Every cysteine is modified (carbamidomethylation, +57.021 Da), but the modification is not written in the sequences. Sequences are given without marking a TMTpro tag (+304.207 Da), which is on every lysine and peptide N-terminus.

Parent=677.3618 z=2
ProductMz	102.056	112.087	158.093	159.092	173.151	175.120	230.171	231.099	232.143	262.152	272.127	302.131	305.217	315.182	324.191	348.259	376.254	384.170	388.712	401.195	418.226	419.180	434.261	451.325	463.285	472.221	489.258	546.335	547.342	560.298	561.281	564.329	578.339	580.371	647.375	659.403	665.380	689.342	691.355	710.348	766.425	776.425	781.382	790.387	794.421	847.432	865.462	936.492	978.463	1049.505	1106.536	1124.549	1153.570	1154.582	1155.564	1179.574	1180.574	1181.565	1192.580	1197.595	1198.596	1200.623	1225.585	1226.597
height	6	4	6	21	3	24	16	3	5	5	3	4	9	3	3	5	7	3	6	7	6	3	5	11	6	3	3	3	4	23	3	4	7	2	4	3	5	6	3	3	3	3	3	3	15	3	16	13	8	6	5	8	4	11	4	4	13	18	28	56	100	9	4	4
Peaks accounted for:
y1+ +R	175.120
y2+ +G	232.143
y3+ +W	418.226
y4+ +A	489.258
y5+ +A	560.298
y6+ +E	689.342
y7+ +T	790.387
y9+ +ST	978.463
b1+ +A	376.254
b2+ +S	463.285
b3+ +T	564.329
b4+ +T	665.380
b5+ +E	794.421
b6+ +A	865.462
b7+ +A	936.492
b9+ +WG	1179.574
y1-NH3+	158.093
y3-NH3+	401.195
y4-NH3+	472.221
b4-H2O+	647.375
b5-H2O+	776.425
b6-H2O+	847.432
a1+	348.259
a5+	766.425
int(EAA)	272.127
int(STTE)	419.180
immonium E	102.056
immonium R-NH3	112.087
immonium W	159.092
intact tag	305.217
Likeliest peptide: ASTTEAAWGR
Confidence: firm
PTMs: only the fixed ones | Calculated monoisotopic mass: 1352.7009 Da | Precursor error: +6.0 ppm | Explained intensity: 39% | Species: Mus musculus | Neutral mass: 1352.709 Da | Order taken from the database: none

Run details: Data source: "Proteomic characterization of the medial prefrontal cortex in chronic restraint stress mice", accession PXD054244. The material is from Mus musculus. The digestion used trypsin. The peptides were measured on Orbitrap Fusion Lumos.